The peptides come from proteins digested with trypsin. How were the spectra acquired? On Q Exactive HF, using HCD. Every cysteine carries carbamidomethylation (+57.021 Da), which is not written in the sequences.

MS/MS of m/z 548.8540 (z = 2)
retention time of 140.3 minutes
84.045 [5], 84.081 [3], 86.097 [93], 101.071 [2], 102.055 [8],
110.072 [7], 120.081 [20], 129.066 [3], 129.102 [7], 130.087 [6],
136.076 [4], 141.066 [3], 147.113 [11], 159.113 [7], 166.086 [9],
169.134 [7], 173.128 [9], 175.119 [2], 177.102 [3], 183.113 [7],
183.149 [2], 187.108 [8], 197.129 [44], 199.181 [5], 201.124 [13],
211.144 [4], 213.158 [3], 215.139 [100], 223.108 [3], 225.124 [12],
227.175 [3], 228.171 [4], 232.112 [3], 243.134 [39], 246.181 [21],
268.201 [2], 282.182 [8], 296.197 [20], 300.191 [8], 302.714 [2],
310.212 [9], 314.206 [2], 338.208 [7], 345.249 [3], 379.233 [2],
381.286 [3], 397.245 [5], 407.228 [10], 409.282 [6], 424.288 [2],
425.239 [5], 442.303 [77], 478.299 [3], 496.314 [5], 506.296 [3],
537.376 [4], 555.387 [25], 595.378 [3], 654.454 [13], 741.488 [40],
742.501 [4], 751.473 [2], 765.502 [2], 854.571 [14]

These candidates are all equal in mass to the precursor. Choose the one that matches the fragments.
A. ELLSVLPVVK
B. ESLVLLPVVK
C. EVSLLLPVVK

Option A.

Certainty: 99%
What each peak is:
mz,ion
84.045,E-H2O immonium
84.081,K-NH3 immonium
86.097,L/I immonium
102.055,a1+
129.102,y1-H2O+
130.087,y1-NH3+
147.113,y1+
159.113,int SV-CO
169.134,int PV-CO
173.128,int LS-CO
183.113,int LS-H2O
183.149,int LP-CO
187.108,int SV
197.129,int PV
199.181,int LL-CO
201.124,int LS
211.144,int LP
213.158,int VL
215.139,a2+
225.124,b2-H2O+
227.175,int LL
228.171,y2-H2O+
243.134,b2+
246.181,y2+
282.182,int LSV-H2O
296.197,int PVV
300.191,int LSV
310.212,int VLP
314.206,int LLS
338.208,b3-H2O+
345.249,y3+
397.245,int SVLP
409.282,int VLPV
425.239,b4-H2O+
442.303,y4+
555.387,y5+
654.454,y6+
741.488,y7+
854.571,y8+